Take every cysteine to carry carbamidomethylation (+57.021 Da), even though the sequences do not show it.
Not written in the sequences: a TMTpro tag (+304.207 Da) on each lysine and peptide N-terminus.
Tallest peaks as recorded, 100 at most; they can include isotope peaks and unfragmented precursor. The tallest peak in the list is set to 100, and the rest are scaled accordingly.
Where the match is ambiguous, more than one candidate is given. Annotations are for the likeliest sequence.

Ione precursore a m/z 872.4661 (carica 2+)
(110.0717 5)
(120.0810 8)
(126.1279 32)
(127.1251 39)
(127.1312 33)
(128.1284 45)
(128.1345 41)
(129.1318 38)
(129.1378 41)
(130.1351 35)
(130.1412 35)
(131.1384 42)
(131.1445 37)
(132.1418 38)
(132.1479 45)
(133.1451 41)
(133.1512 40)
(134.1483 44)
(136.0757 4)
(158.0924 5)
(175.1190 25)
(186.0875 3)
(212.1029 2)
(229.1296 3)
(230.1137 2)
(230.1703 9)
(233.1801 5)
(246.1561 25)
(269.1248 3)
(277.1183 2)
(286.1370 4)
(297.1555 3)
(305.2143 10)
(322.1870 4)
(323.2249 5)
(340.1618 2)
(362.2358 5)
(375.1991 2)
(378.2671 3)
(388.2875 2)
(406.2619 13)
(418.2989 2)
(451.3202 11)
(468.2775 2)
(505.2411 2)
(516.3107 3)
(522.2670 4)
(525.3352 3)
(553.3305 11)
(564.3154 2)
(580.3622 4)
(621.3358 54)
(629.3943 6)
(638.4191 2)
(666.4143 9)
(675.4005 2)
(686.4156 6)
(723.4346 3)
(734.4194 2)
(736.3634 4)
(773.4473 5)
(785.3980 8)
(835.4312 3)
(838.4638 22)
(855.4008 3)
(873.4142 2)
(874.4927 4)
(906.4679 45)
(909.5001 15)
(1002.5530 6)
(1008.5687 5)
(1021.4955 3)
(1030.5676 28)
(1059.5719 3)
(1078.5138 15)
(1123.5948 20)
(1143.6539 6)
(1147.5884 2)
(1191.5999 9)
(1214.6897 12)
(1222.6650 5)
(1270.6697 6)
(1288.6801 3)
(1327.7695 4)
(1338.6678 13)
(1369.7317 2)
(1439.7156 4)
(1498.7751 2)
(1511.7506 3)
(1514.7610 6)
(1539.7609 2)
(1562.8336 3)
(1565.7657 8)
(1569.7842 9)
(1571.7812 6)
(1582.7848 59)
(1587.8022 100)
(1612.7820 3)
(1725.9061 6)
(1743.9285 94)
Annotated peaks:
120.08 → imm(F)
126.13 → tag reporter
127.13 → tag reporter
127.13 → tag reporter
128.13 → tag reporter
128.13 → tag reporter
129.13 → tag reporter
129.14 → tag reporter
130.14 → tag reporter
130.14 → tag reporter
131.14 → tag reporter
131.14 → tag reporter
132.14 → tag reporter
132.15 → tag reporter
133.15 → tag reporter
133.15 → tag reporter
134.15 → tag reporter
158.09 → y1-17
175.12 → y1
229.13 → y2-17
246.16 → y2
277.12 → internal FE
305.21 → tag ion
375.20 → y3
378.27 → a1
406.26 → b1
505.24 → y4-17
522.27 → y4
525.34 → a2
553.33 → b2
621.34 → y5
638.42 → a3
666.41 → b3
723.43 → b4
736.36 → y6
835.43 → y7
838.46 → b5
906.47 → y8
909.50 → b6
1008.57 → b7
1021.50 → y9
1078.51 → y10
1123.59 → b8
1191.60 → y11
1222.67 → b9
1338.67 → y12
1369.73 → b10
1498.78 → b11
1743.93 → p
Hits:
1. TFLGDAVDVFEAR (very high)
Mods: only the fixed ones
Formula: C73[13C]7H123N17[15N]2O24
Theoretical neutral mass: 1742.9164 Da
Explained intensity: 73%
Bond coverage: 12 of 12
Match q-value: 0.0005
From protein: Nucleoporin p58/p45 (NUP58, A0A9F2R7L4)
Location: 434-446
Order taken from the database: none

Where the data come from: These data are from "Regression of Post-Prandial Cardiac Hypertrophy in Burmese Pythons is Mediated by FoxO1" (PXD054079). Organism(s): Python bivittatus. The sample: material: heart ventricle tissue; mixed: pooled feeding timepoints (TMT multiplex). Proteins were cut into peptides with trypsin. MS used: Q Exactive HF-X. These are deconvoluted peaks, so an ion of higher charge, the precursor included, can appear at its 1+ m/z.